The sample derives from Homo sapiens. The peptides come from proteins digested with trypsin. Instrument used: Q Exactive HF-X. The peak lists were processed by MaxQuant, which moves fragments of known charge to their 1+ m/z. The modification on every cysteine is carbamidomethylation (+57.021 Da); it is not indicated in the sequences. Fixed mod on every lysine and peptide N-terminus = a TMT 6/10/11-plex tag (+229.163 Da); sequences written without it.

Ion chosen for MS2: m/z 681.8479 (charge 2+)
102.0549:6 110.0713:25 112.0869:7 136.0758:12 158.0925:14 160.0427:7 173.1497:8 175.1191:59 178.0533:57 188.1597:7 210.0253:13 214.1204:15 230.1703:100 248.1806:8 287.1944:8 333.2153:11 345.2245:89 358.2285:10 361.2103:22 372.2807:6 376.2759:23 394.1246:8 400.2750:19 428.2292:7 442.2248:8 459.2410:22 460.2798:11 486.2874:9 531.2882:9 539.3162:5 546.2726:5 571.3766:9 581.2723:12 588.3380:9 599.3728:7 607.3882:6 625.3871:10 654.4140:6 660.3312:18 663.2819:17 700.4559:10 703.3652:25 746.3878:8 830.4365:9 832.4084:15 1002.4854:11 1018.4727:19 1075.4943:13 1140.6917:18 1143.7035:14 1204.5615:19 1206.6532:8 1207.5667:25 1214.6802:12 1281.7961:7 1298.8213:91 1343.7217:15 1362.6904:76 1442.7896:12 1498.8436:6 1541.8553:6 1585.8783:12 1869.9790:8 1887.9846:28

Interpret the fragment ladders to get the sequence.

For precursor m/z 681.8479 and charge 2+: neutral mass 1361.681 Da.

y series, C-terminal end first, starting from the mass of water plus a proton (19.018):
y1 175.1191: +156.1013 = R
y3 345.2245: +170.1054 = maybe A + V, or G + L/I; order not shown
y? 531.2882: +186.0637 = maybe W, or A + D, or E + G; order not shown
y? 660.3312: +129.0430 = E
y? 1002.4854: +342.1542 = an unread stretch
Spacing between the final y ion and MH+: 360.20 = M with the terminal +229.16

b ions read from the N-terminal end; the starting point is a proton (1.007):
b1 361.2103: +360.2030 = M with the terminal +229.16
b2 460.2798: +99.0695 = V
b3 588.3380: +128.0582 = Q
b4 703.3652: +115.0272 = D
b5 832.4084: +129.0432 = E
b? 1018.4727: +186.0643 = maybe W, or A + D, or E + G; order not shown
b? 1075.4943: +57.0216 = G
Step from the final b ion to the whole peptide (MH+ - H2O): 269.18 = maybe L/I + R; order not shown

Given the precursor mass, the b ion at 1075.4943 and the y ion at 175.1191 break bonds that are 113.08 apart: L/I

Result: MVQDE<186.0643>GLR, incomplete where a mass is shown. Each L may be isoleucine.

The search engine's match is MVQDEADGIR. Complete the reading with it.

Gap 186.0643 -> AD (186.064)
Its calculated mass is 1361.681 Da, and the precursor gives 1361.681.

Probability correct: 99%
Fragment annotation: 102.0549 -> E immonium, 112.0869 -> R-NH3 immonium, 158.0925 -> y_1-NH3, 175.1191 -> y_1, 230.1703 -> intact tag, 333.2153 -> a_1, 345.2245 -> y_3, 361.2103 -> b_1, 460.2798 -> b_2, 531.2882 -> y_5, 588.3380 -> b_3, 660.3312 -> y_6, 703.3652 -> b_4, 832.4084 -> b_5, 1002.4854 -> y_9, 1018.4727 -> b_7, 1075.4943 -> b_8, 1362.6904 -> parent